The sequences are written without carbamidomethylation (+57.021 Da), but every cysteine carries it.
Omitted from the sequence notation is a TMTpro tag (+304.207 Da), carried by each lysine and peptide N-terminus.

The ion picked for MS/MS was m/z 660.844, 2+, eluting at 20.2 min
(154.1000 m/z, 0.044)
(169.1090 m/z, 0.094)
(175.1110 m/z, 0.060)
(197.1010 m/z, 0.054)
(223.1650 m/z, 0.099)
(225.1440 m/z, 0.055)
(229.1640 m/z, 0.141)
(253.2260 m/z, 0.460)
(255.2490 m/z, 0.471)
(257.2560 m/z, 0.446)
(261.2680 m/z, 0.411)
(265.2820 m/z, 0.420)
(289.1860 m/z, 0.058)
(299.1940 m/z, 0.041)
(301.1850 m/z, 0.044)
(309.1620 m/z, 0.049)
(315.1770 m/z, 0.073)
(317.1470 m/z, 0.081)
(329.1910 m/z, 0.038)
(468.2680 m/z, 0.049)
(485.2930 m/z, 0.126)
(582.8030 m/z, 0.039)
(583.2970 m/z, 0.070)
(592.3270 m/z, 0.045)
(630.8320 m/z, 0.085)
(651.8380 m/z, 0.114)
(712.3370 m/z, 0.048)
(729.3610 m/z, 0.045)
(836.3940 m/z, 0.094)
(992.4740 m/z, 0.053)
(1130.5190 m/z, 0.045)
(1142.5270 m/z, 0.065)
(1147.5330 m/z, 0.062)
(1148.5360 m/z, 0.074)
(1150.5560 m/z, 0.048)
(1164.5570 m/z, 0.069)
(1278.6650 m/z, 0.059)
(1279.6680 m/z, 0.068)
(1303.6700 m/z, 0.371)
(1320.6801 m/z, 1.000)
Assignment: TADEDRGPR 0.90
Monoisotopic mass: 1319.6754 Da
Intensity explained: 28%
Bonds covered: 3 of 8
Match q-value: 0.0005
Peak annotations:
329.19 y3
468.27 y4-NH3
485.29 y4
583.30 y5-NH3
592.33 b3
651.84 p-H2O++
712.34 y6-NH3
729.36 y6
836.39 b5
1320.68 p

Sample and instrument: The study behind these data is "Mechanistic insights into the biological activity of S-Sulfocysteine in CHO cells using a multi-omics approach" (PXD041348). The sample is from Cricetulus griseus. The sample: run type: fraction series; strain: CHO-K1 GS; material: cells; extract: tryptic peptides, high pH reversed-phase fraction; fraction: fraction 1. Protease used: trypsin. The spectra were recorded on timsTOF Pro.